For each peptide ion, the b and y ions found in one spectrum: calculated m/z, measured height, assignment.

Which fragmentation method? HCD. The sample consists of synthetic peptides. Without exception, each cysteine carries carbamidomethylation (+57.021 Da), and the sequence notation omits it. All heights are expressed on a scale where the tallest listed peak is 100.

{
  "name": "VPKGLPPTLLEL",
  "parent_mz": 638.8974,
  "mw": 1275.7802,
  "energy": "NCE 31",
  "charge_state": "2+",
  "peaks": [[132.102, 13, "y1"], [197.128, 21, "b2"], [261.145, 12, "y2"], [325.223, 6, "b3"], [374.229, 8, "y3"], [382.245, 7, "b4"], [395.745, 11, "b8^2"], [452.287, 32, "b9^2"], [487.313, 3, "y4"], [495.329, 63, "b5"], [508.829, 16, "b10^2"], [573.350, 9, "b11^2"], [589.363, 6, "y11^2"], [592.382, 9, "b6"], [685.413, 4, "y6"], [689.434, 3, "b7"], [782.466, 51, "y7"], [790.482, 37, "b8"], [903.566, 100, "b9"], [1016.650, 49, "b10"], [1080.666, 3, "y10"], [1145.693, 9, "b11"]]
}

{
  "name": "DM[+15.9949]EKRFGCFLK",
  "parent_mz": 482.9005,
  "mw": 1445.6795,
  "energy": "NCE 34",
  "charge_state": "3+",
  "peaks": [[147.113, 100, "y1"], [204.136, 4, "y3^2"], [260.197, 25, "y2"], [263.070, 15, "b2"], [338.658, 3, "b5^2"], [392.112, 4, "b3"], [407.265, 6, "y3"], [464.247, 11, "y7^2"], [520.718, 14, "b8^2"], [528.295, 36, "y8^2"], [567.296, 5, "y4"], [592.816, 57, "y9^2"], [594.252, 10, "b9^2"], [624.317, 5, "y5"], [650.794, 5, "b10^2"], [666.334, 4, "y10^2"], [771.386, 4, "y6"]]
}

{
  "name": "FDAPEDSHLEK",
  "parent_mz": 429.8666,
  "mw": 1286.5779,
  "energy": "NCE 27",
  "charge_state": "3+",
  "peaks": [[147.113, 7, "y1"], [263.103, 31, "b2"], [276.155, 4, "y2"], [307.169, 4, "y5^2"], [334.140, 3, "b3"], [389.239, 3, "y3"], [429.204, 1, "y7^2"], [477.730, 100, "y8^2"], [513.249, 17, "y9^2"], [526.298, 2, "y4"], [570.762, 3, "y10^2"], [613.330, 6, "y5"], [728.357, 13, "y6"], [857.400, 16, "y7"], [954.453, 11, "y8"]]
}